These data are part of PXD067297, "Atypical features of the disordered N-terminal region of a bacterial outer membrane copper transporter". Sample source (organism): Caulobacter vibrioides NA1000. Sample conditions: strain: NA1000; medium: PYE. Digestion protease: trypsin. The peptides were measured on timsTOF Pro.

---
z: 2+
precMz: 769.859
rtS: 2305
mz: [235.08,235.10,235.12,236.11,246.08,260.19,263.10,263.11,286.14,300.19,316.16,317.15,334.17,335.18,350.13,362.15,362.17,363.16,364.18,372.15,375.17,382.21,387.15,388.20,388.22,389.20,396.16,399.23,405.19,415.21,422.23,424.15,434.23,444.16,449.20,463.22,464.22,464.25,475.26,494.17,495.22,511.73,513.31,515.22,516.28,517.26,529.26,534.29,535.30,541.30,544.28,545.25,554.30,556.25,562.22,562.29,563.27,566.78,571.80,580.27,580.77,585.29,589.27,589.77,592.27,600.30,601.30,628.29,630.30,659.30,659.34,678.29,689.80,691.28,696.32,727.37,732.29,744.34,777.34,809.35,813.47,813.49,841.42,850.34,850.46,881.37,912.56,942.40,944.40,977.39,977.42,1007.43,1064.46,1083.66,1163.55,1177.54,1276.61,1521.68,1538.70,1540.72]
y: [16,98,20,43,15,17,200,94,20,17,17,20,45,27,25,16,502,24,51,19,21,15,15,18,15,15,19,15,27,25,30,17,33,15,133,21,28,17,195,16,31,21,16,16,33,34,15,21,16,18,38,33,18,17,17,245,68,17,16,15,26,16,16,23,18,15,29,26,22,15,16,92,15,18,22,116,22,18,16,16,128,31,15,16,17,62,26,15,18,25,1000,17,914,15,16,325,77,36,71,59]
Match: DFVLSPAMDETGEK [confident]
Modifications: none | Monoisotopic mass: 1537.6970 Da | Bond coverage: 9 of 13 | Species: Caulobacter vibrioides | Precursor neutral mass: 1537.703 Da | Order taken from the database: D1-F2, T11-K14
Marked peaks: 434.23 -> y_4 | 563.27 -> y_5 | 678.29 -> y_6 | 809.35 -> y_7 | 977.42 -> y_9 | 1064.46 -> y_10 | 1177.54 -> y_11 | 589.27 -> y_11++ | 1276.61 -> y_12 | 263.10 -> b_2 | 362.17 -> b_3 | 475.26 -> b_4 | 562.29 -> b_5 | 659.34 -> b_6 | 545.25 -> y_5-H2O | 396.16 -> y_7-H2O++ | 580.27 -> y_11-H2O++ | 580.77 -> y_11-NH3++ | 630.30 -> y_12-NH3++ | 544.28 -> b_5-H2O | 235.10 -> a_2 | 334.17 -> a_3 | 534.29 -> a_5 | 1538.70 -> precursor | 589.77 -> y_11++ 13C